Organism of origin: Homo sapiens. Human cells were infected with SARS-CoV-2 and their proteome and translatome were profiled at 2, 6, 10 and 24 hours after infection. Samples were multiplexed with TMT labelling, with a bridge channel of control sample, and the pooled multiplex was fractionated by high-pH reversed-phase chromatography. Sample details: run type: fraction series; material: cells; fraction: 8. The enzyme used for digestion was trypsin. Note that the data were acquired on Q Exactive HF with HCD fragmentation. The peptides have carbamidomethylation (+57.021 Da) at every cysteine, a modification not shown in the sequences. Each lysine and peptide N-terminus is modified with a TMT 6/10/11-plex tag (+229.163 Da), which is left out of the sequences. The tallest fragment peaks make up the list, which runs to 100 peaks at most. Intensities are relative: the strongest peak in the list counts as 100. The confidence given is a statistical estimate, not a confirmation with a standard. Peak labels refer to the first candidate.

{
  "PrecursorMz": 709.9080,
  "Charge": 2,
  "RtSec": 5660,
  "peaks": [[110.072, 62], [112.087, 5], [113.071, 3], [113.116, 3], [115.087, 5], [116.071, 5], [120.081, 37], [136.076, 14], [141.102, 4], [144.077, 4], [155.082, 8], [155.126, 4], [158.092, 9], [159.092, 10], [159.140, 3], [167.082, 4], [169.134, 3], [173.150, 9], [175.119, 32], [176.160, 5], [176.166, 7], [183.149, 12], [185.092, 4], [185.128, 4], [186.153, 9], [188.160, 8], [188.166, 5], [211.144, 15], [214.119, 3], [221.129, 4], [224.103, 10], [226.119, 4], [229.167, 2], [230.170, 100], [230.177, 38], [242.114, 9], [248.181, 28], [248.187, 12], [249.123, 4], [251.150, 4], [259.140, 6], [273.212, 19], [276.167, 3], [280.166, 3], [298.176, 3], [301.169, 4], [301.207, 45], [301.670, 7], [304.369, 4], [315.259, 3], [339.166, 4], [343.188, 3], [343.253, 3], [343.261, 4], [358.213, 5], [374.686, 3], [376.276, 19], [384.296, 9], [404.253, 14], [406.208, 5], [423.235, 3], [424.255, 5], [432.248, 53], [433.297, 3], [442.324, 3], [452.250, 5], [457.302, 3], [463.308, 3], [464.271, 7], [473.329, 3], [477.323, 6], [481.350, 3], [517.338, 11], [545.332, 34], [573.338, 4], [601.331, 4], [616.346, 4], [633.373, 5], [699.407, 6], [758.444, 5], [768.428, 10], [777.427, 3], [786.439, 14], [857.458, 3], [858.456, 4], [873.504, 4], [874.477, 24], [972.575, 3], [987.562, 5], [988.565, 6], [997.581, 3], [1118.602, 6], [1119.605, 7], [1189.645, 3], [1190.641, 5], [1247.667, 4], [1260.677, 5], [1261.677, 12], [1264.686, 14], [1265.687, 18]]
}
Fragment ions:
175.12  y1 +R
276.17  y2 +T
423.24  y3 +F
633.37  y5 +PL
777.43  y7 +GS
874.48  y8 +P
987.56  y9 +L
1118.60  y10 +M
301.21  b1 +A
432.25  b2 +M
545.33  b3 +L
699.41  b5 +PG
786.44  b6 +S
158.09  y1-NH3
259.14  y2-NH3
406.21  y3-NH3
616.35  y5-NH3
857.46  y8-NH3
768.43  b6-H2O
273.21  a1
404.25  a2
517.34  a3
758.44  a6
224.10  int PGS-H2O
242.11  int PGS
280.17  int SPL-H2O
298.18  int SPL
339.17  int PGSP
358.21  int PLF
452.25  int PGSPL
112.09  immonium R-NH3
120.08  immonium F
230.17  whole tag
858.46  y8-NH3 iso1
1119.61  y10 iso1
Candidates:
* AMLPGSPLFTR	0.99
PTMs: only the fixed ones; Explained intensity: 51%; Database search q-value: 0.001; Precursor neutral mass: 1417.801 Da